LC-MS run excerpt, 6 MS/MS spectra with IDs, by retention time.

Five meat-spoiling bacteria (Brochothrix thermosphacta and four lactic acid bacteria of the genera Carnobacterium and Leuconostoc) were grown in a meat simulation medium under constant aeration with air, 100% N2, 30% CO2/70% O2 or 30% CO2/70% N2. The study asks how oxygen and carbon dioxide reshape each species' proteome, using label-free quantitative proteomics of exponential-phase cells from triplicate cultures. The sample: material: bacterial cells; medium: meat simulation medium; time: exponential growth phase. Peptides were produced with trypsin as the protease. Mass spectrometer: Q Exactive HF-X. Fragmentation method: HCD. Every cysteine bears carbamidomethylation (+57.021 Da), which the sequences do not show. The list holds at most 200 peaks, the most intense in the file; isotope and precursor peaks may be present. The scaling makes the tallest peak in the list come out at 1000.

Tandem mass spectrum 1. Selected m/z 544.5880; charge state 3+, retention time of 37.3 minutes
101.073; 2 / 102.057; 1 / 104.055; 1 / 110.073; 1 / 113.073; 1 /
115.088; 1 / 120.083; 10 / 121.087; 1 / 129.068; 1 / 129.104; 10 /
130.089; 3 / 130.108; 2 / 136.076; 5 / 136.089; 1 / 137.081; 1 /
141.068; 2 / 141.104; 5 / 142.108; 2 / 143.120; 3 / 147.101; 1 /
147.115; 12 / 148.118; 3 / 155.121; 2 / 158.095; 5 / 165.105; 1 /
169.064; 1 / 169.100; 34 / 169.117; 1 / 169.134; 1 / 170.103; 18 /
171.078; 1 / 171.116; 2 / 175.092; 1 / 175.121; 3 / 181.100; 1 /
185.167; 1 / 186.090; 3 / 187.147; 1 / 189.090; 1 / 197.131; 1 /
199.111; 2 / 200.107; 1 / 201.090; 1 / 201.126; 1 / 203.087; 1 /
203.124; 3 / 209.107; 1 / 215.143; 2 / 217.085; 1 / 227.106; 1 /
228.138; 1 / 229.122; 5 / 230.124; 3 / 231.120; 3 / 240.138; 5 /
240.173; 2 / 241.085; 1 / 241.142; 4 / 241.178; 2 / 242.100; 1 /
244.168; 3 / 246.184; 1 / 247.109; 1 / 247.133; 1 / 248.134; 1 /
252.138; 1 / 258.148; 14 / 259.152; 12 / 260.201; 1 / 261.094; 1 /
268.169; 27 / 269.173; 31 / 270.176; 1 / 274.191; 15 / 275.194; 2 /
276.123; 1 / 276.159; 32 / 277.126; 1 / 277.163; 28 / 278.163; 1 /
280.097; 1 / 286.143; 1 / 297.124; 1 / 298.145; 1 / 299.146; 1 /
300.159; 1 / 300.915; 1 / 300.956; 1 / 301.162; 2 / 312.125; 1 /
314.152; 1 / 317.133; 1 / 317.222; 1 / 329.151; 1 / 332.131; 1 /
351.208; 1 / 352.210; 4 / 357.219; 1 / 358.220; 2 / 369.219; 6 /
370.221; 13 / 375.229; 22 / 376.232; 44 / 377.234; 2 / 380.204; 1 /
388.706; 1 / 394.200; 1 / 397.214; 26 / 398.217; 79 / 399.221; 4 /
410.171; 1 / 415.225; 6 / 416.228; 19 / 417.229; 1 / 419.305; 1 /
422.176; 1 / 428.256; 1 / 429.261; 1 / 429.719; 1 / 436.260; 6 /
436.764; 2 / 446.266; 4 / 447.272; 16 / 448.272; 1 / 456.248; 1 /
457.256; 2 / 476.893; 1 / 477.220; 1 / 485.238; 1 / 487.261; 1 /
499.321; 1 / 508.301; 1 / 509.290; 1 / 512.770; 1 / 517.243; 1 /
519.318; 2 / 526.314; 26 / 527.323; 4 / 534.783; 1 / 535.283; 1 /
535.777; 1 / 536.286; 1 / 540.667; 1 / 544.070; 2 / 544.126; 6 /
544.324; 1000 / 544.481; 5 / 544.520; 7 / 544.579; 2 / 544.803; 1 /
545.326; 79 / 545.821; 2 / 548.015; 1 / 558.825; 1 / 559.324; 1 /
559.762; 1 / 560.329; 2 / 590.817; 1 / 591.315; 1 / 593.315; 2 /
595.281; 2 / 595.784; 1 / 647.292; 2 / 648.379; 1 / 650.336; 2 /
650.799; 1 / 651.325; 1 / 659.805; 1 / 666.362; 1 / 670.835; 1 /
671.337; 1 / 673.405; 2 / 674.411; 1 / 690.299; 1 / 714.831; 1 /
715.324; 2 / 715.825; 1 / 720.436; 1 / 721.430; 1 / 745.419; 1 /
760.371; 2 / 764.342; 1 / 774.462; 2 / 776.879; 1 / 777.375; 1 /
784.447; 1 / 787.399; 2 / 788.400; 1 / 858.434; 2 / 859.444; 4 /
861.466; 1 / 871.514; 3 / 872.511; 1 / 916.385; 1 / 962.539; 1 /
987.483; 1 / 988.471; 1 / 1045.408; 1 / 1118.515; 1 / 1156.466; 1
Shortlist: {"NAQEAMEAHNFDVR": 0.90}
Bonds covered: 10 of 13
Peak annotations: immonium Q = 101.073; immonium E = 102.057; immonium M = 104.055; immonium H = 110.073; immonium F = 120.083; immonium F 13C = 121.087; a2+ = 158.095; b2-NH3+ = 169.064; y1+ = 175.121; b2+ = 186.090; y2+ = 274.191; y2+ 13C = 275.194; b3-NH3+ = 297.124; b3+ = 314.152; y6++ = 394.200; y7++ = 429.719; y8-H2O++ = 485.238; y9++ = 559.762; y10++ = 595.281; y10++ 13C = 595.784; y5+ = 650.336; y11-H2O++ = 650.799; y11++ = 659.805; y12-H2O++ = 714.831; y12-NH3++ = 715.324; y12-NH3++ 13C = 715.825; y6+ = 787.399; y6+ 13C = 788.400; y7+ = 858.434; y8+ = 987.483; y9+ = 1118.515
Probable co-eluting peptide: VMVICENPK/2 at m/z 545.28, with y1+ = 147.115; b2+ = 231.120; y2+ = 244.168; y4+ = 487.261; y5+ = 647.292; y6+ = 760.371; y7+ = 859.444

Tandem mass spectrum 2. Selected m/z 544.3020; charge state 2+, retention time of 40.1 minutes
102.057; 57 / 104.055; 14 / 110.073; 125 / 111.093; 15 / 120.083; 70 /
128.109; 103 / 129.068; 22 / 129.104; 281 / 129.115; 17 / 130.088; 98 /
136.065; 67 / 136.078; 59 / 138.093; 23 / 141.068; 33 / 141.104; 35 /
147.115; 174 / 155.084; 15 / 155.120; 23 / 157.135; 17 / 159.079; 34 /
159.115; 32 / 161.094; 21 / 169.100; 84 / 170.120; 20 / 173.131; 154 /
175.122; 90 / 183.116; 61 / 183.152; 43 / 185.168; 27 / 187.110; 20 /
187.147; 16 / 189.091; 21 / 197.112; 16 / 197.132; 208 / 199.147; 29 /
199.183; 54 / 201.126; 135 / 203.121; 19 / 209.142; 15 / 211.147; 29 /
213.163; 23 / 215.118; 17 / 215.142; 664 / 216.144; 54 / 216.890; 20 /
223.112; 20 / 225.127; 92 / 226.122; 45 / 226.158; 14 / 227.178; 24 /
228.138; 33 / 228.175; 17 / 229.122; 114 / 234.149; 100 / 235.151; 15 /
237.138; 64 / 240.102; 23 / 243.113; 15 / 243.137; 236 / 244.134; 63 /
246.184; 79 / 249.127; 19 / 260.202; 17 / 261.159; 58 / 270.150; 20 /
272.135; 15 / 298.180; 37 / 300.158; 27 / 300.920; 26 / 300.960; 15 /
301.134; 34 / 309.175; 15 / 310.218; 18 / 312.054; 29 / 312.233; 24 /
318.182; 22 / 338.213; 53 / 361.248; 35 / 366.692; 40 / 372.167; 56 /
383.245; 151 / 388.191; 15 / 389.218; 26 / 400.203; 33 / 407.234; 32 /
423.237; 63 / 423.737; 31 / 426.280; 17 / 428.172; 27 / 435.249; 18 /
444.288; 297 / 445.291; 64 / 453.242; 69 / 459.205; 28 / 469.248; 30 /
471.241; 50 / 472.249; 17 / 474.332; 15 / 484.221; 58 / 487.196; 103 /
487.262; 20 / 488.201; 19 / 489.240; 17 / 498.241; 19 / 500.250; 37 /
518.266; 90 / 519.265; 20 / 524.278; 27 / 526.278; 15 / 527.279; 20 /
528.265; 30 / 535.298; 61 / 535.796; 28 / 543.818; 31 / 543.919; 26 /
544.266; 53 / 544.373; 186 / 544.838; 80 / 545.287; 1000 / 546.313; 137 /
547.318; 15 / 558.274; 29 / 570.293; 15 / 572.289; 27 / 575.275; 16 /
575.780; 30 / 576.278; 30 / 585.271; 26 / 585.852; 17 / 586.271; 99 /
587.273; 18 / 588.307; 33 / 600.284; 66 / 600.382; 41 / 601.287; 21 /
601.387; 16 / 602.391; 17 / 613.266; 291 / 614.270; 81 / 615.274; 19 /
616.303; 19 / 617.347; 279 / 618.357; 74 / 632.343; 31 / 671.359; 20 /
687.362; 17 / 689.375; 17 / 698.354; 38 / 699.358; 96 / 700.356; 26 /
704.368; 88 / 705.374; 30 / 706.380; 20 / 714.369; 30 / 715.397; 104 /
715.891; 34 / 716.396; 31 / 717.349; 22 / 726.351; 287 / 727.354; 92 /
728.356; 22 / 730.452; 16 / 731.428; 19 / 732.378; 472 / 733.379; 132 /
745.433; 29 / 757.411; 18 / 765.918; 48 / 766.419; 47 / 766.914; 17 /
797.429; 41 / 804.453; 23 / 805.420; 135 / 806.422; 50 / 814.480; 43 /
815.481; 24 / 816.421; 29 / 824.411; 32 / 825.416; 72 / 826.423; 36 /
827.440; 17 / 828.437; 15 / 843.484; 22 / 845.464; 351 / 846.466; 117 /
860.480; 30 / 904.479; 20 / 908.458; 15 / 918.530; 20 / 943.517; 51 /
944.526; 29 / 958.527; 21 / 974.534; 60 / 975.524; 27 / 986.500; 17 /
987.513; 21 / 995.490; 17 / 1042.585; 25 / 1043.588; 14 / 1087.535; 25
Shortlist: {"ELLDAYHVK": 0.99}
Bonds covered: 7 of 8
Peak annotations: a1+ = 102.057; immonium H = 110.073; y1-H2O+ = 129.104; y1-NH3+ = 130.088; immonium Y = 136.078; y1+ = 147.115; a2+ = 215.142; a2+ 13C = 216.144; b2-H2O+ = 225.127; y2-H2O+ = 228.175; b2+ = 243.137; y2+ = 246.184; int. LDA = 300.158; y5++ = 309.175; b3-H2O+ = 338.213; y6++ = 366.692; y3+ = 383.245; int. YHV = 400.203; y7++ = 423.237; y7++ 13C = 423.737; b4-H2O+ = 453.242; b8++ = 471.241; b5-H2O+ = 524.278; p-H2O++ = 535.298; p-H2O++ 13C = 535.796; y4+ = 546.313; y4+ 13C = 547.318; y5+ = 617.347; y6-H2O+ = 714.369; y6+ = 732.378; y6+ 13C = 733.379; b7-H2O+ = 824.411; y7+ = 845.464; y7+ 13C = 846.466

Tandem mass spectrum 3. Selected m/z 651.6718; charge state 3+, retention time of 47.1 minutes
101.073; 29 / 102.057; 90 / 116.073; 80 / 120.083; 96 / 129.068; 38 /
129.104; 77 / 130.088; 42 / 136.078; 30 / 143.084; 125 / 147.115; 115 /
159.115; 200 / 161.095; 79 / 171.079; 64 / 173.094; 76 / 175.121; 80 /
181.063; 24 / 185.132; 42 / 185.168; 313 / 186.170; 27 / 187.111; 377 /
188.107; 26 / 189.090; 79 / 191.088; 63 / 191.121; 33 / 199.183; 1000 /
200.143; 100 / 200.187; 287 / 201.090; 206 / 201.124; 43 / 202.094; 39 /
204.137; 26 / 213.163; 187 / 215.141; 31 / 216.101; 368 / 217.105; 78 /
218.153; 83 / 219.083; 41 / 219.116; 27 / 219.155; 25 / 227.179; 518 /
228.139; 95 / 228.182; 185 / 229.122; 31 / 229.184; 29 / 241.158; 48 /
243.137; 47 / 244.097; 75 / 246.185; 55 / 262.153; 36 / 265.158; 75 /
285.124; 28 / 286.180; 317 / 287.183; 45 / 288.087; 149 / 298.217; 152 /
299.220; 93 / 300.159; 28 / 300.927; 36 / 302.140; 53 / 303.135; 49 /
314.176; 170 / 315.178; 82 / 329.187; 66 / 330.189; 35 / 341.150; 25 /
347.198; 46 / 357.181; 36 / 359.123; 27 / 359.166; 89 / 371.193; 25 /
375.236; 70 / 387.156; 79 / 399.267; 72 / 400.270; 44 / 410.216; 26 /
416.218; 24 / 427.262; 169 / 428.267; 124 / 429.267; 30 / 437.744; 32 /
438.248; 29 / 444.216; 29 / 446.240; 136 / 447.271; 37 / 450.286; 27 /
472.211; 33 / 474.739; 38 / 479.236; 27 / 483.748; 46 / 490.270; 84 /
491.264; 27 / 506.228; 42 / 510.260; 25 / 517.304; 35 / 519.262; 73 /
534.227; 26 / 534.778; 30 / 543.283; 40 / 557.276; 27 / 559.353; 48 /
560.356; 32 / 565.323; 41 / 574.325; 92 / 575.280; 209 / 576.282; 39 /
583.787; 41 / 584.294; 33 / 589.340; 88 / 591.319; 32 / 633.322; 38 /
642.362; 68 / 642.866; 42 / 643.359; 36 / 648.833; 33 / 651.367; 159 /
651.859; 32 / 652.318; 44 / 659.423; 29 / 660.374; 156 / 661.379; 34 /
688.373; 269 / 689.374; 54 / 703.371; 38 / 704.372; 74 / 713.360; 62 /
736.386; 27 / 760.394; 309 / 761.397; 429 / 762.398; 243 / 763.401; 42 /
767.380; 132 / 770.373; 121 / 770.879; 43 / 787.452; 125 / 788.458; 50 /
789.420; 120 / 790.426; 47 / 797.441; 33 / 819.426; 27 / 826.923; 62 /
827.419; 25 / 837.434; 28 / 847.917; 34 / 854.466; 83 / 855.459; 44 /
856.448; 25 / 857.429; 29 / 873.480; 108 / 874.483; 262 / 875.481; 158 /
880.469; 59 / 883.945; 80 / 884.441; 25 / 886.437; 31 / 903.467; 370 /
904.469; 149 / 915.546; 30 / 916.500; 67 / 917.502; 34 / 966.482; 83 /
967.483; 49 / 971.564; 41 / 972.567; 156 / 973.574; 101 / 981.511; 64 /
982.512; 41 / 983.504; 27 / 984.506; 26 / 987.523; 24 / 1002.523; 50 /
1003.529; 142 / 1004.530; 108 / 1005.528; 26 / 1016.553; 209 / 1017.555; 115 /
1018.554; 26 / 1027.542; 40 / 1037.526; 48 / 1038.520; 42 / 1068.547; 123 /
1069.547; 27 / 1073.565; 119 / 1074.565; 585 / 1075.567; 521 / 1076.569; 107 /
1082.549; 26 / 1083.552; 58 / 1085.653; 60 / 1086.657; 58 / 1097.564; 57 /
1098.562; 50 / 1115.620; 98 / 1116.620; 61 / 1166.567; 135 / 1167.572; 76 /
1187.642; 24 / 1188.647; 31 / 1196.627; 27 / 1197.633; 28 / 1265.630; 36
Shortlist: {"FYRPTATEAEVIEAAER": 0.90}
Bonds covered: 10 of 16
Peak annotations: immonium E = 102.057; immonium F = 120.083; immonium Y = 136.078; y1+ = 175.121; y3++ = 188.107; b7-H2O++ = 410.216; y4+ = 446.240; b8-H2O++ = 474.739; b8++ = 483.748; b9-H2O++ = 510.260; b9++ = 519.262; y5-H2O+ = 557.276; b10++ = 583.787; b11++ = 633.322; y6+ = 688.373; y6+ 13C = 689.374; b6+ = 736.386; b7-H2O+ = 819.426; b7+ = 837.434; y16++ = 903.467; b8+ = 966.482; b8+ 13C = 967.483; y9+ = 987.523; b9+ = 1037.526; b10+ = 1166.567; b10+ 13C = 1167.572; b11+ = 1265.630
Probable co-eluting peptide: LIAELGEGGLEAK/2 at m/z 650.37, with y1+ = 147.115; y2+ = 218.153; b2+ = 227.179; b3+ = 298.217; y3+ = 347.198; b4+ = 427.262; y5+ = 517.304; y6+ = 574.325; y7+ = 703.371; y8+ = 760.394; y9+ = 873.480; y10+ = 1002.523; y11+ = 1073.565

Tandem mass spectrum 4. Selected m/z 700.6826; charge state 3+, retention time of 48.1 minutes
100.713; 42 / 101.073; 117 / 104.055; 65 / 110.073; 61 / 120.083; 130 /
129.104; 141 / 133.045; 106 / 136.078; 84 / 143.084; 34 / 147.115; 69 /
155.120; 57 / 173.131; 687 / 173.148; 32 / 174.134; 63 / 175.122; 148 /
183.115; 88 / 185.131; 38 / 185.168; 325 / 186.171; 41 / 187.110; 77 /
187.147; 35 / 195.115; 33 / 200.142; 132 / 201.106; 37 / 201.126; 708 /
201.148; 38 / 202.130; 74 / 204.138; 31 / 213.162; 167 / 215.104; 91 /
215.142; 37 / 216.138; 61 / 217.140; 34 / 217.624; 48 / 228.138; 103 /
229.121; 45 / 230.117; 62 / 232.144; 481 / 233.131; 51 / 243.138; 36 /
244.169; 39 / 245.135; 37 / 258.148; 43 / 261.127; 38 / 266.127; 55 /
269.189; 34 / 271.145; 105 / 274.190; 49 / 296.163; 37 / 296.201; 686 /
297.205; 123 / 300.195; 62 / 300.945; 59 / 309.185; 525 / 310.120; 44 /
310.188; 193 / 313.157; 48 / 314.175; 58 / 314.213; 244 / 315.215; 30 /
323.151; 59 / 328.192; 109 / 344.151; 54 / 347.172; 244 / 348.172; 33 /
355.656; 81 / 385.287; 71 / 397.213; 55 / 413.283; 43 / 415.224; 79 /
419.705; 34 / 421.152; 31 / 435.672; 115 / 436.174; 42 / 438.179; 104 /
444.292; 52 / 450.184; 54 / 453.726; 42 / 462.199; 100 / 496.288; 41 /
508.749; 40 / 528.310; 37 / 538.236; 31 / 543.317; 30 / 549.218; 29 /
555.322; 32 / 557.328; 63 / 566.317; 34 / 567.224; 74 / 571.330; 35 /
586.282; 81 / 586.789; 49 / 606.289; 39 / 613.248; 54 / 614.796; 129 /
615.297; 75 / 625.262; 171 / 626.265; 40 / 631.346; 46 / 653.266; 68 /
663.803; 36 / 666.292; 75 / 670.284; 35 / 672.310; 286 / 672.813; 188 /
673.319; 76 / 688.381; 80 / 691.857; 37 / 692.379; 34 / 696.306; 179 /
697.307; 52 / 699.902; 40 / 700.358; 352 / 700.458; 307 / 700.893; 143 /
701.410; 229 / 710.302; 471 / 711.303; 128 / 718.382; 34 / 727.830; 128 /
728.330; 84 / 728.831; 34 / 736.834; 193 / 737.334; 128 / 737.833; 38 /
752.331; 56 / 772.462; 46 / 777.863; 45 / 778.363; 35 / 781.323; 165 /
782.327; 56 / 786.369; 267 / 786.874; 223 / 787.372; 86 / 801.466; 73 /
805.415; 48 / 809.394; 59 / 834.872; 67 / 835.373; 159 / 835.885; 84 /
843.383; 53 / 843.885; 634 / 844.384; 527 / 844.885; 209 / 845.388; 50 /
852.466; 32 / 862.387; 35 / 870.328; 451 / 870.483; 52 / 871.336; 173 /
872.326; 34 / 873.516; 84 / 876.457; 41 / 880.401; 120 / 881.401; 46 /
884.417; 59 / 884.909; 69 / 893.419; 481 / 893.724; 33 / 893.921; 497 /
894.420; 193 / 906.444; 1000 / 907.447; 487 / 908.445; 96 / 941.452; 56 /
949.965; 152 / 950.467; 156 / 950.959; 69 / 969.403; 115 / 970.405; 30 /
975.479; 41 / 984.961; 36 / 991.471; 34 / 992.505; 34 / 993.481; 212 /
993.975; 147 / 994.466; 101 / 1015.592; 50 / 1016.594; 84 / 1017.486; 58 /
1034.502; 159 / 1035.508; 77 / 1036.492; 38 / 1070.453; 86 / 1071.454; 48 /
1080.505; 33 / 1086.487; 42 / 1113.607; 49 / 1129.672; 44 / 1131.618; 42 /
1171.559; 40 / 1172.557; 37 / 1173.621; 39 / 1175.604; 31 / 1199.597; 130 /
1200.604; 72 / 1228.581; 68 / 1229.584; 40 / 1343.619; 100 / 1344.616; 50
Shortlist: {"SKEVLMLTQTVCPYCDR": 0.90}
Bonds covered: 10 of 16
Peak annotations: immonium Q = 101.073; immonium M = 104.055; immonium C(cam) = 133.045; immonium Y = 136.078; y1+ = 175.122; b2+ = 216.138; y5++ = 355.656; y6++ = 435.672; y6++ 13C = 436.174; y3+ = 450.184; b10++ = 566.317; y4+ = 613.248; b6+ = 688.381; y5+ = 710.302; y5+ 13C = 711.303; b7+ = 801.466; y6+ = 870.328; y6+ 13C = 871.336; y7+ = 969.403; y7+ 13C = 970.405; y8+ = 1070.453; y8+ 13C = 1071.454; b10-H2O+ = 1113.607; b10+ = 1131.618

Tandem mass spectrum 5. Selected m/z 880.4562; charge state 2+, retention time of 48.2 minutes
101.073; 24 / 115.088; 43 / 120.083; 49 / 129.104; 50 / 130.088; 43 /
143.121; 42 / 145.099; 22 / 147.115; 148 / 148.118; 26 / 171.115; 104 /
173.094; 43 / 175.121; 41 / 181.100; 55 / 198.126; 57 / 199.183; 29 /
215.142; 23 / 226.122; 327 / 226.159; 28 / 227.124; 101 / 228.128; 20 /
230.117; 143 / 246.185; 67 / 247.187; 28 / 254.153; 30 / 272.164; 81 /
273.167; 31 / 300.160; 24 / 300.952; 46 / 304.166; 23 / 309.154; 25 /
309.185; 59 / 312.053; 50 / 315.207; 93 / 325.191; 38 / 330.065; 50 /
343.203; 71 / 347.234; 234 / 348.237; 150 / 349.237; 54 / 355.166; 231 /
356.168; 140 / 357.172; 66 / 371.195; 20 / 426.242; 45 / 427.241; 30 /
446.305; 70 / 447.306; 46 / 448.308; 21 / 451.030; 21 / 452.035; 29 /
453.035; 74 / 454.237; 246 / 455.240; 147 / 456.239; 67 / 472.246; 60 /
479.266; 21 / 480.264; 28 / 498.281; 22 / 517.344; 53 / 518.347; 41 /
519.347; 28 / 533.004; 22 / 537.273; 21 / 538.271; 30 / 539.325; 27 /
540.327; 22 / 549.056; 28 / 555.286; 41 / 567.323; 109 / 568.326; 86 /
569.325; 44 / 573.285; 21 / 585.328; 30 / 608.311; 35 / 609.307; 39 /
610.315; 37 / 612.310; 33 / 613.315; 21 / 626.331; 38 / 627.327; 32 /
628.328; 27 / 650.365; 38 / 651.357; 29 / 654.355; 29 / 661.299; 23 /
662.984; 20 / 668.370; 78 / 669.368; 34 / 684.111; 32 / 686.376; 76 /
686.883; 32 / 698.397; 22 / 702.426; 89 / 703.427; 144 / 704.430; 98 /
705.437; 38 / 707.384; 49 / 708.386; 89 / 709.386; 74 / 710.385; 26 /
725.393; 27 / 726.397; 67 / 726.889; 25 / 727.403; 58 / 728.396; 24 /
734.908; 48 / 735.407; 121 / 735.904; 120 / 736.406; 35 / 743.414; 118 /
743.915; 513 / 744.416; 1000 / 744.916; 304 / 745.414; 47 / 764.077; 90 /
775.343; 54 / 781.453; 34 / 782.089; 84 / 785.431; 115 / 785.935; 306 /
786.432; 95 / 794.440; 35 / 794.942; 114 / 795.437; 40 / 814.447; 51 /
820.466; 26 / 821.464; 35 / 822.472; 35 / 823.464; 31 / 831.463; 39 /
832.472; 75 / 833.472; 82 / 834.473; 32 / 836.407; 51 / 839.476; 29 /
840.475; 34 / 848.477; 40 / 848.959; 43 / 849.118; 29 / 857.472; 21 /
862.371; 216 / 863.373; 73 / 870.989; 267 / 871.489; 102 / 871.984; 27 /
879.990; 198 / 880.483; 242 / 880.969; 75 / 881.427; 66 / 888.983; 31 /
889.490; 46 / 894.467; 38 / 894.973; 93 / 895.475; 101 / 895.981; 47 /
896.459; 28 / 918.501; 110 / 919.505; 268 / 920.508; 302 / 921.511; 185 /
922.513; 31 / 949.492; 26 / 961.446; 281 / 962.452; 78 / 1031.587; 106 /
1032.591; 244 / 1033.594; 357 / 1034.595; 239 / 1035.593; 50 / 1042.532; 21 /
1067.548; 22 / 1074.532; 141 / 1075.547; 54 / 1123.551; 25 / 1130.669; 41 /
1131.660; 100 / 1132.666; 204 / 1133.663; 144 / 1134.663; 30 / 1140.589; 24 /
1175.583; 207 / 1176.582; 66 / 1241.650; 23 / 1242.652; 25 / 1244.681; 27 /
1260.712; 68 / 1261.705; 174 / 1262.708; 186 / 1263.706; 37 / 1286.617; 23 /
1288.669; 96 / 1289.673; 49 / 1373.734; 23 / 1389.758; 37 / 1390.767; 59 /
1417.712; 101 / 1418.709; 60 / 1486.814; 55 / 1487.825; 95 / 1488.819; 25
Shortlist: {"TAGIELTIVSNNNEER": 0.99}
Bonds covered: 12 of 15
Peak annotations: a2+ = 145.099; b2+ = 173.094; y1+ = 175.121; b3+ = 230.117; y2+ = 304.166; a4+ = 315.207; b4-H2O+ = 325.191; b4+ = 343.203; b5-H2O+ = 454.237; b5-H2O+ 13C = 455.240; b5-H2O+ 13C2 = 456.239; b5+ = 472.246; b6-H2O+ = 567.323; b6+ = 585.328; y5+ = 661.299; b7-H2O+ = 668.370; b7-H2O+ 13C = 669.368; b7+ = 686.376; y6+ = 775.343; b8-H2O+ = 781.453; y7+ = 862.371; y7+ 13C = 863.373; y8+ = 961.446; y8+ 13C = 962.452; y9+ = 1074.532; y10+ = 1175.583; y10+ 13C = 1176.582; y11+ = 1288.669; y11+ 13C = 1289.673; y12+ = 1417.712; y12+ 13C = 1418.709

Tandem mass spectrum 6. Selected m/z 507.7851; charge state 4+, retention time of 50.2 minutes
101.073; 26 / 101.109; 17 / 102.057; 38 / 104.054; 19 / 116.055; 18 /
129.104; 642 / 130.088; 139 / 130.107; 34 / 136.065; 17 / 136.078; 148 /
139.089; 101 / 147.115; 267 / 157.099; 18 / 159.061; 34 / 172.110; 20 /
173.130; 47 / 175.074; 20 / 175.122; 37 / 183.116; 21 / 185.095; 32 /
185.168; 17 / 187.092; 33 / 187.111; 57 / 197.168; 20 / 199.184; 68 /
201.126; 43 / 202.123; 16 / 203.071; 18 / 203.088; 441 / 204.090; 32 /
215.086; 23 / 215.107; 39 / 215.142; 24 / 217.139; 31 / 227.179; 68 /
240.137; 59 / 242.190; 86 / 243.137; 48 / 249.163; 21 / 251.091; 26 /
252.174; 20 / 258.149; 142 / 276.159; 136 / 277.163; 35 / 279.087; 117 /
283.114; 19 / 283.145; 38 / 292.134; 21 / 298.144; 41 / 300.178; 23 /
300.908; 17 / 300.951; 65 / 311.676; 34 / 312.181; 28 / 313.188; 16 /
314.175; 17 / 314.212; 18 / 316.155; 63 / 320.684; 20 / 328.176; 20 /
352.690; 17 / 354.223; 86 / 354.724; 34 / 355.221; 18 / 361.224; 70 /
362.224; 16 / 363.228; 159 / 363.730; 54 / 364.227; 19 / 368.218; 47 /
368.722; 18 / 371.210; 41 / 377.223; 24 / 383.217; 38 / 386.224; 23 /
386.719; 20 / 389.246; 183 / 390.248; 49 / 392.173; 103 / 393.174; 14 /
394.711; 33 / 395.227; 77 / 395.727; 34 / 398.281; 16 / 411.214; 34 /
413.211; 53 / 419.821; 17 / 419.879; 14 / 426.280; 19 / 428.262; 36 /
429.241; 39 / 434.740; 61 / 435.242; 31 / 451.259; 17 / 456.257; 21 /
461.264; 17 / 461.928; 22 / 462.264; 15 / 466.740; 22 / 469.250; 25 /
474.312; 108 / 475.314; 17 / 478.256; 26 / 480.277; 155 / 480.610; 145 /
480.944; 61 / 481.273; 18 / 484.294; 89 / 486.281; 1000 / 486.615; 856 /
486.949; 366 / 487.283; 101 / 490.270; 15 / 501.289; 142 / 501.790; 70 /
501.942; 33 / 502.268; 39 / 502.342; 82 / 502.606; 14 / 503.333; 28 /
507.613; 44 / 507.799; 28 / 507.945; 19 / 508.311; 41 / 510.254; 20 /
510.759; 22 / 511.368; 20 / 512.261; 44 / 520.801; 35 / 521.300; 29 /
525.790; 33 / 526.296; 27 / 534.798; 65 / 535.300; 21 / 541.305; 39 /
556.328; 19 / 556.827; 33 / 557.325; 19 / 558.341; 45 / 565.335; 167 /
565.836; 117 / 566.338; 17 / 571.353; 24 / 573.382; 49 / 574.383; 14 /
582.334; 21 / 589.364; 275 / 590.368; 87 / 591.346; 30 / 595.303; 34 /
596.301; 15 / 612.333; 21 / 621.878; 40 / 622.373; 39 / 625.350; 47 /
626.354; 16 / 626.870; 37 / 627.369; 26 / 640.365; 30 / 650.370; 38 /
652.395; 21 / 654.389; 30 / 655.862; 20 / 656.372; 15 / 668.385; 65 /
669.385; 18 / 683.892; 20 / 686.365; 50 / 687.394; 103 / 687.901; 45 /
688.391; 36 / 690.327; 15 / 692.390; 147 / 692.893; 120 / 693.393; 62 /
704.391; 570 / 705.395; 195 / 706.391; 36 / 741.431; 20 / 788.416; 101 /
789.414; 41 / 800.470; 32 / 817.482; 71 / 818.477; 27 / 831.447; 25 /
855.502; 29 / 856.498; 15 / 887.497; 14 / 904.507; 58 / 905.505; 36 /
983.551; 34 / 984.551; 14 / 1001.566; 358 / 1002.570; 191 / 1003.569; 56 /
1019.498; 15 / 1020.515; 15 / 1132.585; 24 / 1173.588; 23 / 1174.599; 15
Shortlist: {"RVDIPSYQVDPGQVISVR": 0.90}
Bonds covered: 9 of 17
Peak annotations: immonium Q = 101.073; immonium Y = 136.078; y3-H2O++ = 172.110; y1+ = 175.122; y3+ = 361.224; y3+ 13C = 362.224; b3+ = 371.210; y8++ = 428.262; y4+ = 474.312; y4+ 13C = 475.314; b4+ = 484.294; y5+ = 573.382; y5+ 13C = 574.383; b6-H2O+ = 650.370; b6+ = 668.385; b6+ 13C = 669.385; y7-NH3+ = 741.431; b7+ = 831.447; y8+ = 855.502; y8+ 13C = 856.498; b10+ = 1173.588; b10+ 13C = 1174.599
Probable co-eluting peptide: MM(ox)IKPSIDSLLEK/3 at m/z 507.61, with y1+ = 147.115; y2+ = 276.159; b2+ = 279.087; y3+ = 389.246; b3+ = 392.173; y5+ = 589.364; y6+ = 704.391; y7+ = 817.482; y8+ = 904.507; y9+ = 1001.566; b9+ = 1019.498; b10+ = 1132.585